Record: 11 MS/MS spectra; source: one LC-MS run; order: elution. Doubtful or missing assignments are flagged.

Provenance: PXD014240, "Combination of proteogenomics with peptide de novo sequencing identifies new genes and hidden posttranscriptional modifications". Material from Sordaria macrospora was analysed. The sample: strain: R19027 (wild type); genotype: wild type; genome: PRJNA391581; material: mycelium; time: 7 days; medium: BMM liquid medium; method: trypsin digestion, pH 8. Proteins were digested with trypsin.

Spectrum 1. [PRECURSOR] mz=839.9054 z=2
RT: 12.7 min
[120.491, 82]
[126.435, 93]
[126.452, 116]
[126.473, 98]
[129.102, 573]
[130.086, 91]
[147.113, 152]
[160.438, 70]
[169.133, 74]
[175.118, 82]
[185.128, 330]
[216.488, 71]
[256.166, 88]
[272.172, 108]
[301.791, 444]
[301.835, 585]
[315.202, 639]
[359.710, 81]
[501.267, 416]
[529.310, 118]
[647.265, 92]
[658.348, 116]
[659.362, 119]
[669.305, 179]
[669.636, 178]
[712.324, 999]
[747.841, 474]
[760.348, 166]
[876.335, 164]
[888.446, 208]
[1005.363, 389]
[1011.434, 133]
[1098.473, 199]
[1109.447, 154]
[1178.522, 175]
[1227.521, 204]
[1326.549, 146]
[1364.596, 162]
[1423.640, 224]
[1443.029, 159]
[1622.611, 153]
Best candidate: IAAPVESHNGSN[+0.9840]GEPAK 98%
Peak assignments:
| m/z | ion |
|---|---|
| 129.102 | y1-H2O |
| 130.086 | y1-NH3 |
| 147.113 | y1 |
| 185.128 | b2 |
| 256.166 | b3 |
| 315.202 | y3 |
| 501.267 | y5 |
| 712.324 | y14++ |
| 747.841 | y15++ |
| 760.348 | y8 |
| 1011.434 | y10 |
| 1098.473 | y11 |
| 1178.522 | b12 |
| 1227.521 | y12 |
| 1364.596 | b14 |
| 1423.640 | y14 |

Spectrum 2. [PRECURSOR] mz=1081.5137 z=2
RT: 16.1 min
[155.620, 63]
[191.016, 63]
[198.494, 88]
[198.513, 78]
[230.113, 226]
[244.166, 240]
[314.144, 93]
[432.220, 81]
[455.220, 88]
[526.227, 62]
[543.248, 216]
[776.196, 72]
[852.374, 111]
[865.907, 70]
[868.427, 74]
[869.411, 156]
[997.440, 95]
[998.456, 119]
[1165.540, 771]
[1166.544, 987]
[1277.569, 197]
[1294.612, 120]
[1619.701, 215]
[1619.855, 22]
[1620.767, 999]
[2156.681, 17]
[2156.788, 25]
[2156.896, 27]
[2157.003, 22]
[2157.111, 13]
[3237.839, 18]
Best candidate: TQGQQPTQQPAEAN[-17.0265]GEQAAPK 30%; alternatively TQGQQPTQQPAEANGEQ[-17.0265]AAPK 5%
Peak assignments (best match):
| m/z | ion |
|---|---|
| 230.113 | b2 |
| 244.166 | y2 |
| 314.144 | internal QGQ |
| 526.227 | b5-NH3 |
| 543.248 | b5 |
| 852.374 | b8-NH3 |
| 865.907 | y17-NH3++ |
| 868.427 | y9 |
| 869.411 | b8 |
| 997.440 | y10 |
| 1165.540 | b11 |
| 1166.544 | b11 isotope |
| 1277.569 | b12-NH3 |
| 1294.612 | b12 |

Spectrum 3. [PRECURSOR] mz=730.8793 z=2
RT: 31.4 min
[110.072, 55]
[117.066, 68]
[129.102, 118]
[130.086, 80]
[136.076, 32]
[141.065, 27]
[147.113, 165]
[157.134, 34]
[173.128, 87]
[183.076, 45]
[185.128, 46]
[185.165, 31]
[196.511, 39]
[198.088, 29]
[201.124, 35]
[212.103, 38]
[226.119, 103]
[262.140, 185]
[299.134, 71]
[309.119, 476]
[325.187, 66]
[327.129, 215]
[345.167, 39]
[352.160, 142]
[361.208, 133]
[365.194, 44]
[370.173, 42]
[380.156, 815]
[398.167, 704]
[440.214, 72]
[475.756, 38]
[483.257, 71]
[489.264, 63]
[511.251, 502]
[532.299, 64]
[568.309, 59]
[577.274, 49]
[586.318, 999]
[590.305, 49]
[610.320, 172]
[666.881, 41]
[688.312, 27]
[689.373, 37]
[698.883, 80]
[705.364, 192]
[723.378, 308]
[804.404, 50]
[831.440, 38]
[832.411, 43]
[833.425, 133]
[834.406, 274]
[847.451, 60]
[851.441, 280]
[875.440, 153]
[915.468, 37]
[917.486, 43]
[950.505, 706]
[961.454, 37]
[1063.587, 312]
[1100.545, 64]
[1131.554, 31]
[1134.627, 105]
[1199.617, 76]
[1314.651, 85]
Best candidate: [-18.0106]-EAGSALVQHPQVDK 75%
Peak assignments:
| m/z | ion |
|---|---|
| 110.072 | immonium H |
| 129.102 | y1-H2O |
| 130.086 | y1-NH3 |
| 147.113 | y1 |
| 157.134 | internal AL-CO |
| 183.076 | b2 |
| 185.128 | internal AL |
| 212.103 | a3 |
| 226.119 | internal PQ |
| 262.140 | y2 |
| 299.134 | a4 |
| 309.119 | b4-H2O |
| 325.187 | internal PQV |
| 327.129 | b4 |
| 361.208 | y3 |
| 365.194 | internal VQH |
| 370.173 | a5 |
| 380.156 | b5-H2O |
| 398.167 | b5 |
| 440.214 | internal PQVD |
| 475.756 | y8++ |
| 483.257 | a6 |
| 489.264 | y4 |
| 511.251 | b6 |
| 532.299 | y9++ |
| 568.309 | y5-H2O |
| 586.318 | y5 |
| 610.320 | b7 |
| 705.364 | y6-H2O |
| 723.378 | y6 |
| 833.425 | y7-H2O |
| 834.406 | y7-NH3 |
| 851.441 | y7 |
| 875.440 | b9 |
| 950.505 | y8 |
| 1063.587 | y9 |
| 1100.545 | b11 |
| 1134.627 | y10 |
| 1199.617 | b12 |
| 1314.651 | b13 |

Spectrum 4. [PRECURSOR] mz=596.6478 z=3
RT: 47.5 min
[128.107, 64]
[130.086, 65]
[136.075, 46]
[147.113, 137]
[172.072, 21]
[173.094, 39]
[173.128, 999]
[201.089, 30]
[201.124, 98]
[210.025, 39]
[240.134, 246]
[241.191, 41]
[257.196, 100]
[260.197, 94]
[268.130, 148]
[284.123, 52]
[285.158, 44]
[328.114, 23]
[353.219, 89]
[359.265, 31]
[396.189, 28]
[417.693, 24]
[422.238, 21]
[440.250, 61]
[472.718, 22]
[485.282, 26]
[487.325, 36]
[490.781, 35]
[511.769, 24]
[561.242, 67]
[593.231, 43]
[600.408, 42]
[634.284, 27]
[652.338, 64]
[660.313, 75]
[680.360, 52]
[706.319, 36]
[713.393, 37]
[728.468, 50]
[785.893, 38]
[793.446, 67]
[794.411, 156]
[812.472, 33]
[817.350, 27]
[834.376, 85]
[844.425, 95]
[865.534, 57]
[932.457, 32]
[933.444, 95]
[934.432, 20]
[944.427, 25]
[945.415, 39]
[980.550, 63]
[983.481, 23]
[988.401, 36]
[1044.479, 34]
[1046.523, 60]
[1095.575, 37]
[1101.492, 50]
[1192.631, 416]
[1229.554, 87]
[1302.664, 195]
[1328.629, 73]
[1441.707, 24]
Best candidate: SID[-18.0106]GIQPDDHQIQVIK 85%
Peak assignments:
| m/z | ion |
|---|---|
| 130.086 | y1-NH3 |
| 147.113 | y1 |
| 173.128 | a2 |
| 201.124 | b2 |
| 260.197 | y2 |
| 268.130 | internal ID[-18.0106]G |
| 328.114 | internal PDD |
| 359.265 | y3 |
| 396.189 | internal D[-18.0106]GIQ |
| 487.325 | y4 |
| 490.781 | y8++ |
| 593.231 | internal PDDHQ |
| 600.408 | y5 |
| 652.338 | y11-NH3++ |
| 706.319 | internal PDDHQI |
| 728.468 | y6 |
| 785.893 | y14-NH3++ |
| 794.411 | y14++ |
| 865.534 | y7 |
| 980.550 | y8 |
| 1095.575 | y9 |
| 1192.631 | y10 |

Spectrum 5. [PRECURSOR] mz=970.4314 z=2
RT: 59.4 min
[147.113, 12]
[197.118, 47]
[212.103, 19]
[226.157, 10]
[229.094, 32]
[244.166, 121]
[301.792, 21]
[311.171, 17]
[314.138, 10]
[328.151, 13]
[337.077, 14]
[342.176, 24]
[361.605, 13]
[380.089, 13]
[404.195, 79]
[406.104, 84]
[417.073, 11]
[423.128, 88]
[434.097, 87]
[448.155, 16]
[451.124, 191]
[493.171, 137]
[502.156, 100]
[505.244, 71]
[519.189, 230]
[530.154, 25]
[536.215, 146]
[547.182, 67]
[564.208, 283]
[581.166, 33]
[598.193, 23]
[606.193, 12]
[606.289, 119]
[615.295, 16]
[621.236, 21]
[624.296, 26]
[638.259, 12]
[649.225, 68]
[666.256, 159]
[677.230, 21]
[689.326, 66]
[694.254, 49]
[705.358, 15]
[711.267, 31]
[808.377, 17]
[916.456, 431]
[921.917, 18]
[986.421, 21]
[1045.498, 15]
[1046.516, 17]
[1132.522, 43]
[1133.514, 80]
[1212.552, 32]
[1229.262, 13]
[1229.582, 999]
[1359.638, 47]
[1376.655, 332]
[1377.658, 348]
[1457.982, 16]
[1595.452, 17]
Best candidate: AC[+47.9847]NNIFPSEPNVTTC[+57.0215]PK 85%
Peak assignments:
| m/z | ion |
|---|---|
| 147.113 | y1 |
| 212.103 | internal PN |
| 229.094 | internal NN |
| 244.166 | y2 |
| 311.171 | internal PNV |
| 337.077 | b3 |
| 342.176 | internal NNI |
| 380.089 | internal C[+47.9847]NN |
| 404.195 | y3 |
| 423.128 | a4 |
| 434.097 | b4-NH3 |
| 451.124 | b4 |
| 493.171 | internal C[+47.9847]NNI |
| 505.244 | y4 |
| 536.215 | a5 |
| 547.182 | b5-NH3 |
| 564.208 | b5 |
| 606.289 | y5 |
| 615.295 | y11++ |
| 624.296 | internal PSEPNV |
| 694.254 | b6-NH3 |
| 705.358 | y6 |
| 916.456 | y8 |
| 1045.498 | y9 |
| 1132.522 | y10 |
| 1212.552 | y11-NH3 |
| 1229.582 | y11 |
| 1376.655 | y12 |
| 1377.658 | y12 isotope |

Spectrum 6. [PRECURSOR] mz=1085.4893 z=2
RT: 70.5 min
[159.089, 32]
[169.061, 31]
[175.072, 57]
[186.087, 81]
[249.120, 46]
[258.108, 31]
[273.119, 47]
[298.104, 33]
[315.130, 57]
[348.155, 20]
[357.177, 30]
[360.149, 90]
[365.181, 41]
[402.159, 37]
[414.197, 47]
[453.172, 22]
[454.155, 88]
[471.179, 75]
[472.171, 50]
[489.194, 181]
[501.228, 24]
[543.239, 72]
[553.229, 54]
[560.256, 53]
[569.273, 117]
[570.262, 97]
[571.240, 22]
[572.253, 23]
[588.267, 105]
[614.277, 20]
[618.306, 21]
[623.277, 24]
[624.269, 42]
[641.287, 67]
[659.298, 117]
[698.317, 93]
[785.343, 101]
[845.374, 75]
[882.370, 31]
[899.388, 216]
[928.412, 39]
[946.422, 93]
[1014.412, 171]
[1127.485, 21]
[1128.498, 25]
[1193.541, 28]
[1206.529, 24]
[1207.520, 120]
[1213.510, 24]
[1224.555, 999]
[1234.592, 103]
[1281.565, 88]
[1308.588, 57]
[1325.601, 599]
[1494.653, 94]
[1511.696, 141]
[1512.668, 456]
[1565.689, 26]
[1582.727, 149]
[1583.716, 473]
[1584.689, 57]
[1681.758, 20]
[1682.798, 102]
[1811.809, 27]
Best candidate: SSGQEVAWTPIDNSEGFW[+31.9898]K 90%
Peak assignments:
| m/z | ion |
|---|---|
| 175.072 | b2 |
| 186.087 | internal GQ |
| 258.108 | internal QE |
| 273.119 | internal SGQ |
| 315.130 | internal GQE |
| 348.155 | y2-NH3 |
| 357.177 | internal QEV |
| 360.149 | b4 |
| 365.181 | y2 |
| 402.159 | internal SGQE |
| 414.197 | internal GQEV |
| 471.179 | b5-H2O |
| 472.171 | b5-NH3 |
| 489.194 | b5 |
| 569.273 | y4 |
| 570.262 | b6-H2O |
| 571.240 | b6-NH3 |
| 588.267 | b6 |
| 641.287 | b7-H2O |
| 659.298 | b7 |
| 698.317 | y5 |
| 785.343 | y6 |
| 845.374 | b8 |
| 882.370 | y7-NH3 |
| 899.388 | y7 |
| 928.412 | b9-H2O |
| 946.422 | b9 |
| 1014.412 | y8 |
| 1127.485 | y9 |
| 1206.529 | y10-H2O |
| 1207.520 | y10-NH3 |
| 1224.555 | y10 |
| 1308.588 | y11-NH3 |
| 1325.601 | y11 |
| 1494.653 | y12-NH3 |
| 1511.696 | y12 |
| 1565.689 | y13-NH3 |
| 1582.727 | y13 |
| 1583.716 | b15-H2O |
| 1584.689 | b15-NH3 |
| 1681.758 | y14 |

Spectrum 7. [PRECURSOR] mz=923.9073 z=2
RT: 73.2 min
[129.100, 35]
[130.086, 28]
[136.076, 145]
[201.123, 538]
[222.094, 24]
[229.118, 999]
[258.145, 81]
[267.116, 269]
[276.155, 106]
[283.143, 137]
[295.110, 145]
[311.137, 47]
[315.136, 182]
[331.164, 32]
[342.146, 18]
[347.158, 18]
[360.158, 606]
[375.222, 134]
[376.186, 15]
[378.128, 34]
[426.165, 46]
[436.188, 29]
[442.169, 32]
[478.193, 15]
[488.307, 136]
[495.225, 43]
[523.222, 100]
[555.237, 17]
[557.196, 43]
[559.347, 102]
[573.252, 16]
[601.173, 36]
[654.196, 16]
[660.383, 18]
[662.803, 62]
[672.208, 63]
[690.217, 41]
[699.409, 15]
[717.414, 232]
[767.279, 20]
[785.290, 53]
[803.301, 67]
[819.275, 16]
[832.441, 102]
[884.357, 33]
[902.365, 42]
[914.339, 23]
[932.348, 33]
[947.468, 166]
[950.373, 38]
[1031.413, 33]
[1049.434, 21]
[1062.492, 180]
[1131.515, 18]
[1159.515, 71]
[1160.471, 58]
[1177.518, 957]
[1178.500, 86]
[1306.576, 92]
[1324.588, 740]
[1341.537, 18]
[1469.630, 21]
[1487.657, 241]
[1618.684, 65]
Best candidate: DIMYFN[+0.9840]DDDGTALVEK 99%
Peak assignments:
| m/z | ion |
|---|---|
| 130.086 | y1-NH3 |
| 136.076 | immonium Y |
| 201.123 | a2 |
| 229.118 | b2 |
| 258.145 | y2-H2O |
| 267.116 | internal MY-CO |
| 276.155 | y2 |
| 283.143 | internal YF-CO |
| 295.110 | internal MY |
| 311.137 | internal YF |
| 342.146 | b3-H2O |
| 360.158 | b3 |
| 375.222 | y3 |
| 378.128 | internal FN[+0.9840]D |
| 426.165 | internal YFN[+0.9840] |
| 488.307 | y4 |
| 495.225 | a4 |
| 523.222 | b4 |
| 559.347 | y5 |
| 662.803 | y12++ |
| 699.409 | y7-H2O |
| 717.414 | y7 |
| 832.441 | y8 |
| 947.468 | y9 |
| 1062.492 | y10 |
| 1159.515 | y11-H2O |
| 1177.518 | y11 |
| 1306.576 | y12-H2O |
| 1324.588 | y12 |
| 1469.630 | y13-H2O |
| 1487.657 | y13 |
| 1618.684 | y14 |

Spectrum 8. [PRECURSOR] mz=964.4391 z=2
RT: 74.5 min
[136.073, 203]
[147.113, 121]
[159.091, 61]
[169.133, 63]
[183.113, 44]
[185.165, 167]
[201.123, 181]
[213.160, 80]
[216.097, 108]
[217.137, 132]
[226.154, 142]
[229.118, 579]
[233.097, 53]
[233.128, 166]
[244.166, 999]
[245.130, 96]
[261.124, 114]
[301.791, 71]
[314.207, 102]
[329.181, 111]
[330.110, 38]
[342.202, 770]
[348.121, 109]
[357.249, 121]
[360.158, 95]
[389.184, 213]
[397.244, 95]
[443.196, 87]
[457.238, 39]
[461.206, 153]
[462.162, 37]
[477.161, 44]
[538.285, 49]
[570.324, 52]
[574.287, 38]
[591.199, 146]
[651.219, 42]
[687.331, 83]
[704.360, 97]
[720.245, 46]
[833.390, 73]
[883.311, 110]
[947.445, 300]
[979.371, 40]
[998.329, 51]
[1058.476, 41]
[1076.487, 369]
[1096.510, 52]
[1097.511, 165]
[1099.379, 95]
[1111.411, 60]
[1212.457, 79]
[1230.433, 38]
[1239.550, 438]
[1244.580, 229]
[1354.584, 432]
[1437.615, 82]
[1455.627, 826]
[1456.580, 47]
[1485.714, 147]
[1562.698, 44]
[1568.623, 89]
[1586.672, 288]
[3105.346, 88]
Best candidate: IDIMTDYENEW[+31.9898]EIPK 90%
Peak assignments:
| m/z | ion |
|---|---|
| 136.073 | immonium Y |
| 147.113 | y1 |
| 159.091 | immonium W |
| 201.123 | a2 |
| 217.137 | internal IM-CO |
| 226.154 | y2-H2O |
| 229.118 | b2 |
| 233.097 | internal MT |
| 244.166 | y2 |
| 245.130 | internal IM |
| 314.207 | a3 |
| 330.110 | internal EW[+31.9898]-H2O |
| 342.202 | b3 |
| 348.121 | internal EW[+31.9898] |
| 357.249 | y3 |
| 360.158 | internal DIM |
| 461.206 | internal W[+31.9898]EI |
| 462.162 | internal NEW[+31.9898] |
| 477.161 | internal EW[+31.9898]E |
| 574.287 | b5 |
| 687.331 | y5-NH3 |
| 704.360 | y5 |
| 947.445 | y7 |
| 1058.476 | y8-H2O |
| 1076.487 | y8 |
| 1239.550 | y9 |
| 1354.584 | y10 |
| 1437.615 | y11-H2O |
| 1455.627 | y11 |
| 1586.672 | y12 |

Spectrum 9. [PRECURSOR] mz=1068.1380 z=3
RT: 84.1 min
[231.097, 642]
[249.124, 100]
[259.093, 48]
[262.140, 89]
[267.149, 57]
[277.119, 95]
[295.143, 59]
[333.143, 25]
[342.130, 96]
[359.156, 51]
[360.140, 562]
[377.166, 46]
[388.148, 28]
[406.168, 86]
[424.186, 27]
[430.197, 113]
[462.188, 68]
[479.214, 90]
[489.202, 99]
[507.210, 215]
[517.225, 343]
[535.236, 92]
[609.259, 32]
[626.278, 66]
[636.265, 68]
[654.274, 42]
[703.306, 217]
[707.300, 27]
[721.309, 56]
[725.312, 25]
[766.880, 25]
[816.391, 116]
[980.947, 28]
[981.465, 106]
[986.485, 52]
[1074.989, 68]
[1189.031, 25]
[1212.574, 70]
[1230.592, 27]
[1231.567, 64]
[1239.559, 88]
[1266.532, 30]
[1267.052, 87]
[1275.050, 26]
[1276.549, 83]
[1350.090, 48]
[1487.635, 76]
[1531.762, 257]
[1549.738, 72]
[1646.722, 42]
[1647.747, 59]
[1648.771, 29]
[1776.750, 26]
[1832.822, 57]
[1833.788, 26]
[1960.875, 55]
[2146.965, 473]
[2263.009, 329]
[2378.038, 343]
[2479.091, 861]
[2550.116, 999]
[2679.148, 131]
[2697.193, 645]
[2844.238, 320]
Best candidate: TEEFFATDDGEGAWDYRPEGILWSAD[-18.0106]DK 70%; alternatively TEEFFATDDGEGAWDYRPEGILWS[-18.0106]ADDK 10%
Peak assignments (best match):
| m/z | ion |
|---|---|
| 231.097 | b2 |
| 249.124 | internal EF-CO |
| 259.093 | internal EE |
| 262.140 | y2 |
| 267.149 | internal FF-CO |
| 277.119 | internal EF |
| 295.143 | internal FF |
| 342.130 | b3-H2O |
| 359.156 | y3 |
| 360.140 | b3 |
| 424.186 | internal EFF |
| 430.197 | y4 |
| 479.214 | a4 |
| 489.202 | b4-H2O |
| 507.210 | b4 |
| 517.225 | y5 |
| 626.278 | a5 |
| 636.265 | b5-H2O |
| 654.274 | b5 |
| 703.306 | y6 |
| 707.300 | b6-H2O |
| 725.312 | b6 |
| 816.391 | y7 |
| 980.947 | y17++ |
| 986.485 | y9 |
| 1189.031 | y21++ |
| 1212.574 | y11 |
| 1239.559 | y22++ |
| 1266.532 | y23-NH3++ |
| 1275.050 | y23++ |
| 1531.762 | y13 |
| 2146.965 | y19 |
| 2679.148 | y24-NH3 |
| 2844.238 | b25 |

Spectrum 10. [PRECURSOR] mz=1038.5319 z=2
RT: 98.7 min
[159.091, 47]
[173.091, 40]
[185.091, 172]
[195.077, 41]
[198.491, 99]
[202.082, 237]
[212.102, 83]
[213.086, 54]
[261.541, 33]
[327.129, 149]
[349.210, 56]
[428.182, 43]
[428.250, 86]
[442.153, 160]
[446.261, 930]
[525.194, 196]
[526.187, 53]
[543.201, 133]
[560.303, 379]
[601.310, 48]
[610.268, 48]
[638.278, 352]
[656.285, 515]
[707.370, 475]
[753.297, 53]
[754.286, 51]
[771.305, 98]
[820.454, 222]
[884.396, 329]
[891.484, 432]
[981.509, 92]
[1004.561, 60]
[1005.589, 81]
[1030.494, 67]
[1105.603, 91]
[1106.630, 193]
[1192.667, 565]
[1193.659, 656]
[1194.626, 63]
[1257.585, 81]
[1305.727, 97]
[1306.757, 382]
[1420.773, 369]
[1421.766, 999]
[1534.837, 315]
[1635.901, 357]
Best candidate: DPNN[+0.9840]TIDISTLALFNPTTK 98%
Peak assignments:
| m/z | ion |
|---|---|
| 185.091 | a2 |
| 195.077 | b2-H2O |
| 212.102 | internal PN |
| 213.086 | b2 |
| 327.129 | b3 |
| 349.210 | y3 |
| 428.250 | y4-H2O |
| 442.153 | b4 |
| 446.261 | y4 |
| 525.194 | b5-H2O |
| 526.187 | b5-NH3 |
| 543.201 | b5 |
| 560.303 | y5 |
| 638.278 | b6-H2O |
| 656.285 | b6 |
| 707.370 | y6 |
| 753.297 | b7-H2O |
| 754.286 | b7-NH3 |
| 771.305 | b7 |
| 820.454 | y7 |
| 884.396 | b8 |
| 891.484 | y8 |
| 1004.561 | y9 |
| 1105.603 | y10 |
| 1192.667 | y11 |
| 1305.727 | y12 |
| 1420.773 | y13 |

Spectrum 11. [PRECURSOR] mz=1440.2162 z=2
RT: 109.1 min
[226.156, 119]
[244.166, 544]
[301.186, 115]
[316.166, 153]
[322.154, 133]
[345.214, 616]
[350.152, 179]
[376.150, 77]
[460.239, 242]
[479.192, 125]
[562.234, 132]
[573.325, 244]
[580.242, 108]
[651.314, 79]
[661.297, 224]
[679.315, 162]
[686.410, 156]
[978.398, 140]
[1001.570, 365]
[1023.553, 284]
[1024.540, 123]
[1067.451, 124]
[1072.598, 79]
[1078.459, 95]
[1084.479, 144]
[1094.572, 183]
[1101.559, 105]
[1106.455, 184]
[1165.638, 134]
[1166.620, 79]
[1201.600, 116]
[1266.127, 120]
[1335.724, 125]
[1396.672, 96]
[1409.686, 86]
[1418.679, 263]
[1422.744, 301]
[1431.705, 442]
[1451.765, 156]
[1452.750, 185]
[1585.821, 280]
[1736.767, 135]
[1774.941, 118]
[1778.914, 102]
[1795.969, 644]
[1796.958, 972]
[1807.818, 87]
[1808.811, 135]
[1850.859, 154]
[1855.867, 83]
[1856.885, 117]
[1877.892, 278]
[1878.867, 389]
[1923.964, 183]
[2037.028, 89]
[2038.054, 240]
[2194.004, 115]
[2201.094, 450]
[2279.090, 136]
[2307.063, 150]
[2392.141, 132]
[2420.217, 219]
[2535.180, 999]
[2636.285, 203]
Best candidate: no confident match